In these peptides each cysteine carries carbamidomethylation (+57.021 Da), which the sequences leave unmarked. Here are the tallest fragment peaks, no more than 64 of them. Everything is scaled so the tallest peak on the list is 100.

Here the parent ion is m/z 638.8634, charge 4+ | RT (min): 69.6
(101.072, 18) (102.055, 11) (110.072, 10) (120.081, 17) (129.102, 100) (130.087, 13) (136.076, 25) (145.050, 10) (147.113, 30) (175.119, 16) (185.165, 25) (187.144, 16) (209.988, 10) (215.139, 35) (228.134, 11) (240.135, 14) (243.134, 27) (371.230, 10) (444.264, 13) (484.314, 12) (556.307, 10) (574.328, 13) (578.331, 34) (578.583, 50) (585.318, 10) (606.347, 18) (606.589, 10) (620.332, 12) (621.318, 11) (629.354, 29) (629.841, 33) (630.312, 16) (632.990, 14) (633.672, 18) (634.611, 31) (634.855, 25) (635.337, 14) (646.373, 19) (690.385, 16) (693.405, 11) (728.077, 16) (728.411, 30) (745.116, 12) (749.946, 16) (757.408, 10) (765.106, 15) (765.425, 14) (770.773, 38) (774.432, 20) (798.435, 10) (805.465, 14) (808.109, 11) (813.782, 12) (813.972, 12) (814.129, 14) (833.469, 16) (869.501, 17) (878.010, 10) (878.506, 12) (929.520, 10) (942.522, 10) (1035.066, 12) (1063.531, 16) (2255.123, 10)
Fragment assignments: y_1-H2O 129.102; y_19 4+ isotope 578.583; y_19 3+ 770.773; a_2 215.139; y_19 4+ 578.331; precursor-NH3 4+ 634.611; y_18 3+ isotope 728.411; y_1 147.113; y_10 2+ 629.354; b_2 243.134; y_6 774.432; y_5 646.373; imm. Q 101.072; y_7-H2O 869.501; y_12 2+ 749.946; y_18 3+ 728.077; b_14 2+ 833.469; y_17 3+ 690.385; y_13-NH3 2+ 805.465; y_1-NH3 130.087; y_7 2+ 444.264; y_14 2+ isotope 878.506; y_17 2+ 1035.066; y_20 3+ 813.782; b_4 484.314; y_13 2+ 813.972; imm. E 102.055; y_11 2+ 693.405; b_3 371.230; b_7 798.435; y_6-NH3 757.408; y_15 2+ 942.522; y_14 2+ 878.010
Sequences that fit: {"LEKINAEQQLKIQELQEKLEK": 0.99}
Chemical formula: C112H194N30O37; Calculated mass: 2551.4221 Da; Mass error: +0.9 ppm; Share of listed intensity explained: 61%; From protein: Citron Rho-interacting kinase (CIT, O14578); Stretches of unproven order: N5-A6, I12-E14, E17-E20

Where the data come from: The sample derives from Homo sapiens. The sample: material: cultured breast cancer cells. The enzyme used for digestion was trypsin. Precursors were fragmented using HCD.